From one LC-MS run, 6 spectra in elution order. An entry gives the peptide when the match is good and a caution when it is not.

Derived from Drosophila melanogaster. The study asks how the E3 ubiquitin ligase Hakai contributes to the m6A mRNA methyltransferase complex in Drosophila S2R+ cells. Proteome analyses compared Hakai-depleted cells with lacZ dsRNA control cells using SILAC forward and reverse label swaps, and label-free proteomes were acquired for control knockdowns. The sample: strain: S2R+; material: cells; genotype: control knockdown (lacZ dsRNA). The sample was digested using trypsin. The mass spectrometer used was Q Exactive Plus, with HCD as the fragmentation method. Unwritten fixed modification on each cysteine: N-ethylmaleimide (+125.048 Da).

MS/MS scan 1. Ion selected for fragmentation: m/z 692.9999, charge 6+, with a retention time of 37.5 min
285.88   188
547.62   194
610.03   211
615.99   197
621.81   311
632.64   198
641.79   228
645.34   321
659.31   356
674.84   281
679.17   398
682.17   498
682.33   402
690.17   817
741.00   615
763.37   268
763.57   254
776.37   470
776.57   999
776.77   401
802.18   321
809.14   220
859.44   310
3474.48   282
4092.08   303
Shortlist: no reliable match

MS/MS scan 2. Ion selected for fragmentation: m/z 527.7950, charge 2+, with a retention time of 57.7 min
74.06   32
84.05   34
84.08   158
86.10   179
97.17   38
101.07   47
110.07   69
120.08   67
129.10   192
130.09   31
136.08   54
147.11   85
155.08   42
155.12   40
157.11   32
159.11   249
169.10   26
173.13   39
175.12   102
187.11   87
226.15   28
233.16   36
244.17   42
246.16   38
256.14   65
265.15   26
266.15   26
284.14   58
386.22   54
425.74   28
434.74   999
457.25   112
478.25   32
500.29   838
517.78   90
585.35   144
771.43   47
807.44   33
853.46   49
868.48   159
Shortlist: {"SVPWGPQRK": "leaning"}
Annotation: y1 (147.11); y5 (585.35); y6 (771.43); y6(2+) (386.22); y7 (868.48); y7(2+) (434.74); b2 (187.11); y1-H2O (129.10); y1-NH3 (130.09); b2-H2O (169.10); b3-H2O (266.15); a2 (159.11); GP internal (155.08); PW-CO internal (256.14); PW internal (284.14); immonium Q-NH3 (84.05); immonium K-NH3 (84.08); immonium Q (101.07)

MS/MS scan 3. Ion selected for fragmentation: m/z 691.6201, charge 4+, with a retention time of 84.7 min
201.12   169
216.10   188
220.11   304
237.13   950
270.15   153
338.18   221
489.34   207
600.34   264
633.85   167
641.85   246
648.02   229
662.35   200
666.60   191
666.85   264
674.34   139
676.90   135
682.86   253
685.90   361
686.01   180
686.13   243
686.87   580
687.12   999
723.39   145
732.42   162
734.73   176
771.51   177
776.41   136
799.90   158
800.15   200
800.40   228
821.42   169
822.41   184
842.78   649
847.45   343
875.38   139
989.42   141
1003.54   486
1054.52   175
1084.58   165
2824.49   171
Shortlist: unidentified

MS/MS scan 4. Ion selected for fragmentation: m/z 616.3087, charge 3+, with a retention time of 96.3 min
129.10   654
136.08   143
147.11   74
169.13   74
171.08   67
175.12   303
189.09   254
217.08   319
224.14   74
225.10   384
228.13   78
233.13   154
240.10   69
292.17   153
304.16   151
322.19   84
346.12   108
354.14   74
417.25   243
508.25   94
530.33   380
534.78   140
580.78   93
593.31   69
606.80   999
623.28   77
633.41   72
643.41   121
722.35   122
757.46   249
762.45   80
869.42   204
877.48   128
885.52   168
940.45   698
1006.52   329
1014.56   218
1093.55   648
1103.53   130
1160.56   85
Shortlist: not identified

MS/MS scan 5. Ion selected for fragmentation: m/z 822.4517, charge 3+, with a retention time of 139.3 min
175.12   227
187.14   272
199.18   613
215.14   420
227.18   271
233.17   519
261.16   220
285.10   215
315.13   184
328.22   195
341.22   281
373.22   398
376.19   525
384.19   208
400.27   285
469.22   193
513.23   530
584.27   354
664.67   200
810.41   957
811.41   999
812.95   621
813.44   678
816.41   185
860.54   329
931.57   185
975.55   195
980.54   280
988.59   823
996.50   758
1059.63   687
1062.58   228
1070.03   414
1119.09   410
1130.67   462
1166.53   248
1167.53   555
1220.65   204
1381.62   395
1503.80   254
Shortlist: unknown

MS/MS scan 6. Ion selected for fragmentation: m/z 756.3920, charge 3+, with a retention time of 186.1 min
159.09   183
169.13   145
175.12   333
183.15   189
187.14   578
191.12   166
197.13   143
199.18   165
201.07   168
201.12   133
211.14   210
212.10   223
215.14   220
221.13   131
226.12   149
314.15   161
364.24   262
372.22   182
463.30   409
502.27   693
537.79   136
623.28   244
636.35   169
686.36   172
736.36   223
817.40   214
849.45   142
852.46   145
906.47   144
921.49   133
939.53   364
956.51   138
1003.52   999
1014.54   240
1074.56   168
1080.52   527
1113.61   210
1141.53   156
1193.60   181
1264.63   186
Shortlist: unidentified